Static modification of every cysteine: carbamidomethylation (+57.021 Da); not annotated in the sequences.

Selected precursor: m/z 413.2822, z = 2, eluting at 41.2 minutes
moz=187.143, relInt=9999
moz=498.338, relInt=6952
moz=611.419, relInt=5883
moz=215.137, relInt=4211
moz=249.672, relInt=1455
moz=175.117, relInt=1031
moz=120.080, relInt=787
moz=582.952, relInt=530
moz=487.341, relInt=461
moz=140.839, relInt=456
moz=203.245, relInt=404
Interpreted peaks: 175.117 y1 | 187.143 a2 | 215.137 b2 | 249.672 y4²⁺ | 498.338 y4 | 611.419 y5
Leading candidate: TILPLLR [tentative]; alternatively TLIPLLR [tentative]
Measured neutral mass: 824.550 Da

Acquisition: Protease: trypsin. Run on Orbitrap Exploris 480, fragmented with HCD.